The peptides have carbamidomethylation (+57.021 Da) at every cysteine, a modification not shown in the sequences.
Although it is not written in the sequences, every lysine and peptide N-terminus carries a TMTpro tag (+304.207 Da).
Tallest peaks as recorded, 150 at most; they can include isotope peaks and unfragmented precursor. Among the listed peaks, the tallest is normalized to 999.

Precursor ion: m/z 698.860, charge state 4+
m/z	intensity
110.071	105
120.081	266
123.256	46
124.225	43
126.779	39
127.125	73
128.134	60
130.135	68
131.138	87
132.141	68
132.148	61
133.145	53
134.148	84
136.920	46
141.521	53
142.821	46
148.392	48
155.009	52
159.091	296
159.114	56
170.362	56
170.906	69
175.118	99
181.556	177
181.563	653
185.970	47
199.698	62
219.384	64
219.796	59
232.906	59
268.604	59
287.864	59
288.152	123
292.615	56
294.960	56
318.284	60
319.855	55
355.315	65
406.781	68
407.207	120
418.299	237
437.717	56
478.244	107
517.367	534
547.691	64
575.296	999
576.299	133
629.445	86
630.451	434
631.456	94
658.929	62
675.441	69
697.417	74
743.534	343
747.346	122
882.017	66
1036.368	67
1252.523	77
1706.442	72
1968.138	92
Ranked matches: {"IVLLWVNNHFNDFEGDPAMTR": "99%"}
Modified residues: only the fixed ones | Molecular formula: C121[13C]7H191N31[15N]2O35S | Intensity explained: 62% | Neutral mass: 2791.411 Da
Peak annotations: {"175.118": "y1", "407.207": "y3", "478.244": "y4", "575.296": "y5", "288.152": "y5++", "747.346": "y7", "1252.523": "y11", "418.299": "b1", "517.367": "b2", "630.451": "b3", "743.534": "b4", "110.071": "Imm-H", "120.081": "Imm-F", "159.091": "Imm-W", "127.125": "reporter", "128.134": "reporter", "130.135": "reporter", "131.138": "reporter", "132.141": "reporter", "132.148": "reporter", "133.145": "reporter", "134.148": "reporter", "576.299": "y5 isotope", "631.456": "b3 isotope"}

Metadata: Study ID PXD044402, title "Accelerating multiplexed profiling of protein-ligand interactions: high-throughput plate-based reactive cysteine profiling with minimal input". Taxonomy: Homo sapiens. Protein cleavage by trypsin. For these measurements the instrument was Orbitrap Eclipse and fragmentation was done by HCD.